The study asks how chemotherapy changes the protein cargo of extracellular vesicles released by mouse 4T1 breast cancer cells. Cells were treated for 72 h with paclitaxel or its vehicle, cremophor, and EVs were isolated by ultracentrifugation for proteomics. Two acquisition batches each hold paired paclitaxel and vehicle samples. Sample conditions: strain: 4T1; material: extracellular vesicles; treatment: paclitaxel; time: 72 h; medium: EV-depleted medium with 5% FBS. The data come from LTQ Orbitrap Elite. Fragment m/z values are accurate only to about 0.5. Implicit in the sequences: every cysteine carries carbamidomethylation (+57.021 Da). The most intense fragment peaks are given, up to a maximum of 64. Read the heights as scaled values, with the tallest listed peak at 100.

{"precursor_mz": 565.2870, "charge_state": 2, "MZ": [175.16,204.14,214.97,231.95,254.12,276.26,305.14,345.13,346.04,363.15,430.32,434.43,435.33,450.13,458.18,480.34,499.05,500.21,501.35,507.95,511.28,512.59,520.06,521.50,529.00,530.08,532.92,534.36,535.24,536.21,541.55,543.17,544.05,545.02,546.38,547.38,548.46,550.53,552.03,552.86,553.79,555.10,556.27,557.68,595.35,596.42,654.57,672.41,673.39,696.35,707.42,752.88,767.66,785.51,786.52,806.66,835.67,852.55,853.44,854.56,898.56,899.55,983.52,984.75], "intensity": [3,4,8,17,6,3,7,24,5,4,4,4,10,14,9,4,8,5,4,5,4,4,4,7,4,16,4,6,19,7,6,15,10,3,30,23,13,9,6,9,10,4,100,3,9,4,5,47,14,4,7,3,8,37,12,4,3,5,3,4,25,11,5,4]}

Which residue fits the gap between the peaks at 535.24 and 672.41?
Subtraction gives 137.17, which matches the residue mass of histidine (H) (137.06).

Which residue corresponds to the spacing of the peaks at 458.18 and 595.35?
The gap is 137.17, which matches histidine (H), residue mass 137.06.

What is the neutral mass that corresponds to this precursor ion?
1128.559 Da, which is the difference m/z − 1.00728 multiplied by 2.

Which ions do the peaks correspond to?
276.26 is y(2) +EK, 363.15 is y(3) +S, 434.43 is y(4) +A, 535.24 is y(5) +T, 672.41 is y(6) +H, 785.51 is y(7) +I, 898.56 is y(8) +L, 450.13 is y(8)++, 530.08 is y(9)++ +C, 231.95 is b(2) +AC, 345.13 is b(3) +L, 458.18 is b(4) +I, 595.35 is b(5) +H, 696.35 is b(6) +T, 854.56 is b(8) +AS, 983.52 is b(9) +E, 204.14 is a(2), 430.32 is a(4), 556.27 is prec-H2O++, 536.21 is y(5) iso1, 596.42 is b(5) iso1, 673.39 is y(6) iso1, 786.52 is y(7) iso1, 899.55 is y(8) iso1

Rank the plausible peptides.
ACLIHTASEK
Chance of being right: 0.99
Alternatives: nothing close

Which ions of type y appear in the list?
y2, y3, y4, y5, y6, y7, y8 and y9.

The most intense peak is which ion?
At m/z 556.27 the ion is prec-H2O++, which denotes the whole peptide after loss of water.

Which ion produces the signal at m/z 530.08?
m/z 530.08 is due to y(9)++, that is, the last 9 residues (CLIHTASEK), charge 2+.